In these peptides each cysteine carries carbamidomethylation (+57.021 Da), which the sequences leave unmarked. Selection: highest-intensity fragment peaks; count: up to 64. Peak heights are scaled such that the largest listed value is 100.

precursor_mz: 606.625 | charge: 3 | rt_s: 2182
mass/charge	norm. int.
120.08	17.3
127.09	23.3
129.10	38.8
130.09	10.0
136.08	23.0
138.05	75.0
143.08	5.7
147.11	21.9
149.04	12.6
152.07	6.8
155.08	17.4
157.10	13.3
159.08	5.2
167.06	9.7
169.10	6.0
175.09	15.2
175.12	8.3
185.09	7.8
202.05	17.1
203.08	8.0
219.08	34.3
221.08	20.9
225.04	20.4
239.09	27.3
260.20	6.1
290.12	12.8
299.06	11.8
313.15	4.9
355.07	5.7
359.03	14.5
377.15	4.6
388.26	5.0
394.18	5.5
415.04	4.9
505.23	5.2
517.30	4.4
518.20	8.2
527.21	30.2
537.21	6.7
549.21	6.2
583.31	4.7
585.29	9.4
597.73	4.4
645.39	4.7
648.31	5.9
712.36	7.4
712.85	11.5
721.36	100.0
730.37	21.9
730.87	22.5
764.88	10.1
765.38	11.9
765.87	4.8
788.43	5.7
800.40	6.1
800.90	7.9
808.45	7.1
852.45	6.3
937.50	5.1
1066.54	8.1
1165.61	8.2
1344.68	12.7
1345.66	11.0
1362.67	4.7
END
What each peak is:
147.11  y_1
260.20  y_2
388.26  y_3
517.30  y_4
645.39  y_5
808.45  y_6
937.50  y_7
1066.54  y_8
1165.61  y_9
583.31  y_9²⁺
721.36  y_11²⁺
764.88  y_12²⁺
800.40  y_13²⁺
219.08  b_2
290.12  b_3
377.15  b_4
129.10  y_1-H2O
130.09  y_1-NH3
712.36  y_11-H2O²⁺
712.85  y_11-NH3²⁺
155.08  b_2-CH4SO
313.15  b_4-CH4SO
585.29  parent-CH4SO³⁺
505.23  int. P[Oxidation]YVE
136.08  immonium Y
765.38  y_12²⁺+i
800.90  y_13²⁺+i
Possible sequences:
1) AM[Oxidation]ASP[Oxidation]YVEEYKEQLK (favoured)
Precursor neutral mass: 1816.853 Da

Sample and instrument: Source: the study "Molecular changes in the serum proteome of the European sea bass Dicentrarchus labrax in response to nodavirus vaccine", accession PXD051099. Origin (species): Dicentrarchus labrax. Recorded for this sample: material: blood serum. The sample was digested using trypsin. MS instrument: Orbitrap Exploris 480.